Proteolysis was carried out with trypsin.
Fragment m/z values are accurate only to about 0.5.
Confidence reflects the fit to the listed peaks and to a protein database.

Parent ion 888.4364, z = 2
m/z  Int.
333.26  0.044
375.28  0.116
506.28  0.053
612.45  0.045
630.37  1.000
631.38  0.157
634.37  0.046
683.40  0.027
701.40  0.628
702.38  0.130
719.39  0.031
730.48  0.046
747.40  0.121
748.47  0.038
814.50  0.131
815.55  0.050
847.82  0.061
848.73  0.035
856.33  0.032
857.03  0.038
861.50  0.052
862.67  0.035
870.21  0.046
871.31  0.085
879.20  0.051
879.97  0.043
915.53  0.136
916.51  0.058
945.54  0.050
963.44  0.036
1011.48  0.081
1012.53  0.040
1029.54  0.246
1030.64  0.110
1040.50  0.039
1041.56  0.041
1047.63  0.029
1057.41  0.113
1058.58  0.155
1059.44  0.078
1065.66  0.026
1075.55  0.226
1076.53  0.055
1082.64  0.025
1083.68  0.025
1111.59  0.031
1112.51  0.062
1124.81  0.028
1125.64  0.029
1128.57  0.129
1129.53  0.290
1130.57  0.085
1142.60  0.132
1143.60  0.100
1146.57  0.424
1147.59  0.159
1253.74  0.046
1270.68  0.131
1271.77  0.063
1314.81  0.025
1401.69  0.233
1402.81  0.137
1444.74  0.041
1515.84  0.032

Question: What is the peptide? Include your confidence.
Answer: M(ox)NIMQLNTLAPAEGEK
How sure: high

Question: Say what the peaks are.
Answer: 630.37 is y(6) | 701.40 is y(7) | 1146.57 is b(10) | 1129.53 is b(10)-17 | 1029.54 is y(10) | 1401.69 is y(13) | 1075.55 is b(9) | 1147.59 is b(10) iso1 | 631.38 is y(6) iso1 | 1058.58 is b(9)-17 | 1402.81 is y(13) iso1 | 915.53 is y(9) | 1142.60 is y(11) | 1270.68 is y(12) | 814.50 is y(8) | 702.38 is y(7) iso1 | 1128.57 is b(10)-18 | 747.40 is b(6) | 375.28 is b(3) | 1030.64 is y(10) iso1 | 1143.60 is y(11) iso1 | 1130.57 is b(10)-17 iso1 | 1011.48 is y(10)-18 | 1059.44 is b(9)-17 iso1 | 1271.77 is y(12) iso1 | 916.51 is y(9) iso1 | 1076.53 is b(9) iso1 | 506.28 is b(4) | 861.50 is b(7) | 945.54 is b(8)-17 | 815.55 is y(8) iso1 | 634.37 is b(5) | 730.48 is b(6)-17 | 1253.74 is y(12)-17 | 333.26 is y(3) | 748.47 is b(6) iso1 | 862.67 is b(7) iso1 | 719.39 is a(6) | 1125.64 is y(11)-17 | 1047.63 is a(9) | 683.40 is y(7)-18 | 1314.81 is b(12)

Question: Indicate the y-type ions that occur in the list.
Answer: y3, y6, y7, y8, y9, y10, y11, y12 and y13.

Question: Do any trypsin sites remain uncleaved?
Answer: No, none.